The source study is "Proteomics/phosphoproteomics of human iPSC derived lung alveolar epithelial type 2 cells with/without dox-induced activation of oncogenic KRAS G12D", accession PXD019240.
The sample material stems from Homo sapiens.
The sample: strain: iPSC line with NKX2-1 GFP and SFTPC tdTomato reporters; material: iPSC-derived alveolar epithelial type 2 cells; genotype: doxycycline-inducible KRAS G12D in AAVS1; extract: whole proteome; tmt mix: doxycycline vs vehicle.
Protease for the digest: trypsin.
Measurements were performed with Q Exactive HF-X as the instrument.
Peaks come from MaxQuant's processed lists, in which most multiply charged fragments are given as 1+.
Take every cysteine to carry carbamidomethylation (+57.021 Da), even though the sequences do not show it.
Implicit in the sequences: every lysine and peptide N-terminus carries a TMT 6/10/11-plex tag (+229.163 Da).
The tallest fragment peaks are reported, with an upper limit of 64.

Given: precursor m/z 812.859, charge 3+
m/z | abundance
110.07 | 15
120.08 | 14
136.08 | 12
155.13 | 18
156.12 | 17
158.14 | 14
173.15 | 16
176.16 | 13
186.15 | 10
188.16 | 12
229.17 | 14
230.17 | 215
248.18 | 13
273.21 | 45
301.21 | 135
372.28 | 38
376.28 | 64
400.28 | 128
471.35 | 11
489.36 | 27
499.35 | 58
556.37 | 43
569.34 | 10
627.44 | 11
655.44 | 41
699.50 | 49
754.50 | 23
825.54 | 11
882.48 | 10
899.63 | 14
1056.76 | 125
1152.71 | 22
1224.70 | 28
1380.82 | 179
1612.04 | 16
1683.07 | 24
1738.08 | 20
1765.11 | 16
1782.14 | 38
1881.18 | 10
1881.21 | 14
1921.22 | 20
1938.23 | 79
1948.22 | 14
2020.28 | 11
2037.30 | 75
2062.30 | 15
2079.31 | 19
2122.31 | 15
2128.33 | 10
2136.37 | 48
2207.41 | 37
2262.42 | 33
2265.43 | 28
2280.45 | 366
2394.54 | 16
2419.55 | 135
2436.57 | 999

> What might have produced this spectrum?
AVVGVVAGGGRIDKPILK (0.99)

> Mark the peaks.
230.17 → cleaved tag
273.21 → a1
301.21 → b1
372.28 → a2
376.28 → y1
400.28 → b2
471.35 → a3
489.36 → y2
499.35 → b3
556.37 → b4
627.44 → a5
655.44 → b5
699.50 → y4
754.50 → b6
825.54 → b7
1056.76 → y5
1152.71 → b11
1380.82 → b13
1612.04 → y11
1683.07 → y12
1738.08 → b14
1765.11 → y13-NH3
1782.14 → y13
1881.21 → y14
1921.22 → y15-NH3
1938.23 → y15
1948.22 → b16
2020.28 → y16-NH3
2037.30 → y16
2136.37 → y17
2436.57 → prec

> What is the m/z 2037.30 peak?
m/z 2037.30 is assigned as y16, that is, the last 16 residues (VGVVAGGGRIDKPILK), charge 1+.

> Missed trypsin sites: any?
The peptide has 1, after R11.